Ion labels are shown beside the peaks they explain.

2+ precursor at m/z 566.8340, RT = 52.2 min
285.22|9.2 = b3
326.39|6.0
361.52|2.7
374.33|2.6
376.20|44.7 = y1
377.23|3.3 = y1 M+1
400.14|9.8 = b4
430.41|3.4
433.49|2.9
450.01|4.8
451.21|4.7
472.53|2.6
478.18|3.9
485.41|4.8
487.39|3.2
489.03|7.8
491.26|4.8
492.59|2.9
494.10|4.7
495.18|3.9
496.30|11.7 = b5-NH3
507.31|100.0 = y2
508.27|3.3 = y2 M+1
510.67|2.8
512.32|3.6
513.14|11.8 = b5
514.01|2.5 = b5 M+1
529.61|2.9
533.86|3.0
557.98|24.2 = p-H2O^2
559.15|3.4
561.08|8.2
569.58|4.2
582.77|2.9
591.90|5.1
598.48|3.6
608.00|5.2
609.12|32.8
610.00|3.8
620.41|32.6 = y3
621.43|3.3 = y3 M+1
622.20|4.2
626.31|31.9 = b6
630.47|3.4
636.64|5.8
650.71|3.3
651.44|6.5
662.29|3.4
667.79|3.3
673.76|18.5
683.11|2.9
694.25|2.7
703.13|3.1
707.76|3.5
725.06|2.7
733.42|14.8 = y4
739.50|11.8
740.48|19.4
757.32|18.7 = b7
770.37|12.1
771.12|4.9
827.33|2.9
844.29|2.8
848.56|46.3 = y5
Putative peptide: NGIDLLMK[TMT6plex] - high
Chemical formula: C47[13C]4H90N11[15N]O14S
Intensity explained: 58%
Backbone bonds with an ion: 5 of 7
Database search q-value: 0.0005
Source protein: Actin-related protein 2/3 complex subunit 5-like protein (Arpc5l, Q9D898)
Position in protein: 103-110
Taxon: Mus musculus
Observed mass: 1131.653 Da
Order taken from the database: N1-I3

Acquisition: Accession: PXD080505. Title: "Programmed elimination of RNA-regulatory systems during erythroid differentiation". Species listed for the study: Homo sapiens and Mus musculus. The sample: material: sorted blood reticulocytes; method: TMT multiplexed, SPS-MS3 with FAIMS; fraction: BPRP fraction 04. Protease: trypsin. Fragmentation mode: CID. Low-resolution MS/MS; allow 0.5 m/z on fragment masses.